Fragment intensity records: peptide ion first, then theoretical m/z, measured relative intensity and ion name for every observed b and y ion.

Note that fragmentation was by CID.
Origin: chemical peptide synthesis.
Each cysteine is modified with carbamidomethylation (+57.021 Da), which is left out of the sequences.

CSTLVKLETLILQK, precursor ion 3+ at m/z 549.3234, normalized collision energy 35
1032.539, 22 [b9]
957.598, 79 [y8]
931.492, 34 [b8]
844.514, 90 [y7]
802.449, 22 [b7]
750.429, 34 [b13++]
743.466, 168 [y13++]
715.471, 247 [y6]
699.950, 999 [y12++]
689.365, 34 [b6]
686.399, 22 [b12++]
649.426, 281 [y11++]
629.857, 67 [b11++]
614.424, 101 [y5]
592.884, 292 [y10++]
573.315, 22 [b10++]
561.270, 67 [b5]
543.350, 550 [y9++]
516.773, 56 [b9++]
501.340, 258 [y4]
479.303, 45 [y8++]
466.250, 79 [b8++]
462.202, 56 [b4]
401.728, 34 [b7++]
388.255, 146 [y3]
358.239, 34 [y6++]
349.118, 56 [b3]
275.171, 22 [y2]
248.070, 101 [b2]

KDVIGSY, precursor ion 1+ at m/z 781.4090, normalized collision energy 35
653.314, 50 [y6]
600.335, 999 [b6]
538.287, 110 [y5]
513.303, 360 [b5]
456.282, 669 [b4]
439.219, 150 [y4]
343.198, 220 [b3]
326.135, 70 [y3]
269.113, 30 [y2]
244.129, 220 [b2]

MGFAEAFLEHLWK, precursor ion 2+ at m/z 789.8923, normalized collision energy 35
1447.737, 34 [y12]
1432.672, 465 [b12]
1390.715, 34 [y11]
1246.593, 522 [b11]
1243.647, 272 [y10]
1172.610, 556 [y9]
1133.508, 307 [b10]
1043.567, 999 [y8]
996.450, 238 [b9]
972.530, 988 [y7]
867.407, 227 [b8]
825.462, 693 [y6]
754.323, 261 [b7]
724.372, 375 [y12++]
716.840, 227 [b12++]
712.378, 704 [y5]
695.861, 431 [y11++]
623.800, 170 [b11++]
622.327, 375 [y10++]
607.254, 193 [b6]
586.809, 23 [y9++]
583.335, 636 [y4]
567.258, 386 [b10++]
536.217, 114 [b5]
522.287, 125 [y8++]
486.769, 34 [y7++]
446.276, 159 [y3]
407.175, 79 [b4]
336.138, 227 [b3]
333.192, 375 [y2]

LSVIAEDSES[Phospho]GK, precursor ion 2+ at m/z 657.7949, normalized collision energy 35
1201.498, 40 [y11]
1168.477, 70 [b11]
1114.466, 170 [y10]
1111.455, 20 [b10]
1015.398, 330 [y9]
944.457, 60 [b9]
902.314, 999 [y8]
831.277, 270 [y7]
815.415, 50 [b8]
728.383, 90 [b7]
702.234, 310 [y6]
613.356, 180 [b6]
601.253, 190 [y11++]
587.207, 160 [y5]
557.737, 280 [y10++]
508.203, 60 [y9++]
500.175, 190 [y4]
484.313, 160 [b5]
416.142, 90 [y7++]
413.276, 220 [b4]
371.133, 190 [y3]
351.621, 70 [y6++]
300.192, 370 [b3]
201.123, 60 [b2]

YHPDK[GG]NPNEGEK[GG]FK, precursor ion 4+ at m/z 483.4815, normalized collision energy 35
869.390, 30 [b6]
851.426, 40 [y6]
755.347, 20 [b5]
722.383, 120 [y5]
709.855, 10 [y10++]
698.300, 70 [b11++]
665.362, 70 [y4]
633.779, 140 [b10++]
605.268, 100 [b9++]
595.604, 70 [b13+++]
589.952, 70 [y13+++]
588.786, 90 [y9++]
546.582, 140 [b12+++]
544.266, 799 [y12+++]
540.747, 150 [b8++]
536.319, 240 [y3]
531.764, 999 [y8++]
513.209, 90 [b4]
511.915, 20 [y11+++]
473.572, 110 [y10+++]
465.869, 140 [b11+++]
435.199, 200 [b6++]
426.217, 290 [y6++]
422.855, 30 [b10+++]
403.848, 90 [b9+++]
398.182, 100 [b3]
392.860, 40 [y9+++]
378.177, 90 [b5++]
361.695, 100 [y5++]
360.833, 40 [b8+++]
354.845, 120 [y8+++]
333.184, 20 [y4++]
301.130, 509 [b2]
294.181, 150 [y2]
284.480, 100 [y6+++]
268.663, 40 [y3++]
257.108, 10 [b4++]
199.595, 20 [b3++]
147.113, 20 [y1]

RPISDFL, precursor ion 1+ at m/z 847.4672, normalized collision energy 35
716.373, 140 [b6]
691.366, 50 [y6]
569.304, 999 [b5]
454.277, 30 [b4]
254.161, 90 [b2]

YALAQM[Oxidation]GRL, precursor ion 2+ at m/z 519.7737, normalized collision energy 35
907.445, 30 [b8]
875.477, 50 [y8]
804.440, 639 [y7]
751.344, 10 [b7]
694.323, 90 [b6]
691.356, 869 [y6]
620.318, 669 [y5]
547.287, 80 [b5]
492.260, 320 [y4]
454.226, 599 [b8++]
438.242, 549 [y8++]
419.229, 220 [b4]
402.723, 999 [y7++]
348.192, 260 [b3]
346.181, 60 [y6++]
345.224, 180 [y3]
310.663, 100 [y5++]
288.203, 20 [y2]
235.108, 430 [b2]

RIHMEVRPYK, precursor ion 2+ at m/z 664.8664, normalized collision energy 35
1182.620, 27 [b9]
1172.625, 200 [y9]
1059.540, 160 [y8]
922.504, 346 [b7]
791.441, 53 [y6]
766.403, 133 [b6]
667.334, 186 [b5]
591.814, 866 [b9++]
586.816, 107 [y9++]
563.330, 40 [y4]
538.292, 200 [b4]
530.274, 107 [y8++]
510.282, 253 [b8++]
461.756, 999 [b7++]
407.229, 333 [y3]
383.705, 27 [b6++]
334.171, 27 [b5++]
310.176, 40 [y2]
270.192, 40 [b2]